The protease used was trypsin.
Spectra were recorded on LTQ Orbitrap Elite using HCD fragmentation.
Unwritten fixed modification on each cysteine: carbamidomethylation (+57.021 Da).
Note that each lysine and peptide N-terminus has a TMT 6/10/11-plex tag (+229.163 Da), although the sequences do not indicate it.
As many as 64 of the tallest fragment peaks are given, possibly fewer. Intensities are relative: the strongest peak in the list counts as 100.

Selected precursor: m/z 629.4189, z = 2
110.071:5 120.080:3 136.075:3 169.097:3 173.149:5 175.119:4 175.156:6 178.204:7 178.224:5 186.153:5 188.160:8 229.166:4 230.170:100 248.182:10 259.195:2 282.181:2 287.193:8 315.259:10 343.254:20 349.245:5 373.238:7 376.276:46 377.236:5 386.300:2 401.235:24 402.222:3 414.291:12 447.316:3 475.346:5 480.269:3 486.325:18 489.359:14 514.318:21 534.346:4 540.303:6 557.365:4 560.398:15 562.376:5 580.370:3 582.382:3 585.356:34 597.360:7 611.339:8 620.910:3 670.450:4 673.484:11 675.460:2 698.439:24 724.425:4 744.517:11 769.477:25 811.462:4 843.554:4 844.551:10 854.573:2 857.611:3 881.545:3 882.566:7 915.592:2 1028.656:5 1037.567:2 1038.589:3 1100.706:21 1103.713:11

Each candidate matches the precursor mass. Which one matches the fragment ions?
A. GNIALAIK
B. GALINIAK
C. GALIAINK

A fits best. Counting the matched b and y ions gives 14 for A, 7 for B and 4 for C.

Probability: 99%
Annotation:
376.276: y1
489.359: y2
560.398: y3
673.484: y4
744.517: y5
857.611: y6
486.325: y7 2+
287.193: b1
401.235: b2
514.318: b3
585.356: b4
698.439: b5
769.477: b6
882.566: b7
259.195: a1
373.238: a2
557.365: a4
620.910: parent-NH3 2+
230.170: cleaved tag